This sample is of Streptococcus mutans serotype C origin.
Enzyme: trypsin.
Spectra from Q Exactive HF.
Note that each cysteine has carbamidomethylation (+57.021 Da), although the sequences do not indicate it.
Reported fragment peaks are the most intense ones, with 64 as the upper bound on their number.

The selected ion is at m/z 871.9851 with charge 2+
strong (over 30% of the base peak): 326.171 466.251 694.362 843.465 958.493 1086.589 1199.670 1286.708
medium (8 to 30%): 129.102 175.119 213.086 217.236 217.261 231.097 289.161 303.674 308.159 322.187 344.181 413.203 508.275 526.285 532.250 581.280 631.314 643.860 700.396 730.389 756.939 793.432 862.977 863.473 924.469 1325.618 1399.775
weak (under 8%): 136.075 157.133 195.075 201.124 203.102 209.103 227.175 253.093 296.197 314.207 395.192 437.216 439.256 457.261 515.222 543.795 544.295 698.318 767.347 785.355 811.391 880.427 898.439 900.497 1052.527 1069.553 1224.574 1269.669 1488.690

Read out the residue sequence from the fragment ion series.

Since the precursor at m/z 871.9851 has charge 2+, its neutral mass is 1741.956 Da.

y series, reading in from the C-terminus, initial value water plus a proton (19.018):
y1 175.119: +156.101 = R
y2 289.161: +114.042 = N
y4 532.250: +243.089 = tentatively D + Q, or E + N, or G + W, order unknown
y5 631.314: +99.064 = V
y6 730.389: +99.075 = V
y7 843.465: +113.076 = L/I
y8 958.493: +115.028 = D
y9 1086.589: +128.096 = K
y10 1199.670: +113.081 = L/I
y11 1286.708: +87.038 = S
y12 1399.775: +113.067 = L/I
How far from the last y ion to MH+? 343.19 = an unread stretch

Here is the b series, read from the N-terminus and starting from a proton (1.007):
b2 231.097: +230.090 = tentatively E + T, or M + V, order unknown
b3 344.181: +113.084 = L/I
b4 457.261: +113.080 = L/I
b5 544.295: +87.034 = S
b? 900.497: +356.202 = an unread stretch

Putting the steps together: <230.090>LLSLKDLVV<243.089>NR. This is not a full sequence. Leu and Ile weigh the same, so both are written L.

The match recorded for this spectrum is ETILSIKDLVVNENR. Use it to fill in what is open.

230.090 = ET (calculated 230.090)
243.089 = NE (calculated 243.086)
Calculated mass 1741.957 Da; observed 1741.956 Da.

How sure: confident, 99%
Assigned peaks: 175.119 y1, 201.124 int(LS), 203.102 a2, 213.086 b2-H2O, 227.175 int(IL), 231.097 b2, 289.161 y2, 296.197 int(ILS-H2O), 314.207 int(ILS), 326.171 b3-H2O, 344.181 b3, 439.256 b4-H2O, 457.261 b4, 515.222 y4-NH3, 526.285 b5-H2O, 532.250 y4, 543.795 y9++, 544.295 b5, 631.314 y5, 643.860 y11++, 700.396 y12++, 730.389 y6, 756.939 y13++, 843.465 y7, 862.977 prec-H2O++, 863.473 prec-NH3++, 900.497 b8, 958.493 y8, 1069.553 y9-NH3, 1086.589 y9, 1199.670 y10, 1269.669 y11-NH3, 1286.708 y11, 1399.775 y12